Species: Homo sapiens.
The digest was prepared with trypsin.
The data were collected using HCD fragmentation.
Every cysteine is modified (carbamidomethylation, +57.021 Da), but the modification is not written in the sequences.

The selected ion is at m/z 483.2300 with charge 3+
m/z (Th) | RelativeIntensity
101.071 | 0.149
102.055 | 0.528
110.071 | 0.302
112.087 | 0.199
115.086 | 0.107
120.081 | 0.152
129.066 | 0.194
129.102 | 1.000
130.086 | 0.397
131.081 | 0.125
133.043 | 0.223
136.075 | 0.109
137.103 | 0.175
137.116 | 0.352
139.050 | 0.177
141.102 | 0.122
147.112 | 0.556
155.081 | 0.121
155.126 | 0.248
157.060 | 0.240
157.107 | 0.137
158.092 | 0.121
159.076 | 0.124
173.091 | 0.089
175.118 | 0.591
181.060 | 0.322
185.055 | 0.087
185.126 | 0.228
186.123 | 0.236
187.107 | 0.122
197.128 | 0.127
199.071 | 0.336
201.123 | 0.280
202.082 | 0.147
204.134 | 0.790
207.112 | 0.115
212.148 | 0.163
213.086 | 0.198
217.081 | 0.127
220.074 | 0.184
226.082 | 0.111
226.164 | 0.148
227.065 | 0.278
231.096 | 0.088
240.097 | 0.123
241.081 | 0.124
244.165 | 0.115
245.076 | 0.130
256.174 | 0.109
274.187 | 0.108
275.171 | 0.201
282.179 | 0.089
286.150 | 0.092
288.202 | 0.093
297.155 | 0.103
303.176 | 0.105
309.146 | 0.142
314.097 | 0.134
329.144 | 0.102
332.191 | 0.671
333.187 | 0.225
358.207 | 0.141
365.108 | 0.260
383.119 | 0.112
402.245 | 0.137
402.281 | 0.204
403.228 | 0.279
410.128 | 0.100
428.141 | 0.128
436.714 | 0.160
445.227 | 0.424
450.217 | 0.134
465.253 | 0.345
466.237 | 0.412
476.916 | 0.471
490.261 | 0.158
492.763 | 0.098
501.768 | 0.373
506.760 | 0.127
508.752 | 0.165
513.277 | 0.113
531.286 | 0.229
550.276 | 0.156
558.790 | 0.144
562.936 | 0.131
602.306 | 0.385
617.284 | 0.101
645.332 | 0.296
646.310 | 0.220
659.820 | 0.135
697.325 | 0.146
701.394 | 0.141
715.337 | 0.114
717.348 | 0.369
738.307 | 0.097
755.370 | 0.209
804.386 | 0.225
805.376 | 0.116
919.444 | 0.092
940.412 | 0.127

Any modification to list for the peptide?
No modification to report.

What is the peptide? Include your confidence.
EDSNIRENSAGAGK
Assignment confidence: very high

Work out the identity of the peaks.
m/z 102.055: a1
m/z 112.087: Imm-R-NH3
m/z 129.102: y1-H2O
m/z 130.086: y1-NH3
m/z 147.112: y1
m/z 186.123: y2-H2O
m/z 187.107: y2-NH3
m/z 204.134: y2
m/z 217.081: a2
m/z 227.065: b2-H2O
m/z 245.076: b2
m/z 275.171: y3
m/z 314.097: b3-H2O
m/z 332.191: y4
m/z 403.228: y5
m/z 428.141: b4-H2O
m/z 436.714: y9-NH3(2+)
m/z 445.227: y9(2+)
m/z 490.261: y6
m/z 492.763: y10-H2O(2+)
m/z 501.768: y10(2+)
m/z 513.277: NIRE internal
m/z 550.276: y11-NH3(2+)
m/z 558.790: y11(2+)
m/z 602.306: y12(2+)
m/z 659.820: y13(2+)
m/z 697.325: b6-H2O
m/z 715.337: b6
m/z 940.412: b8-H2O

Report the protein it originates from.
tRNA pseudouridine(38/39) synthase (PUS3, Q9BZE2), residues 37 to 50.

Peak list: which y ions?
y1, y2, y3, y4, y5, y6, y9, y10, y11, y12 and y13.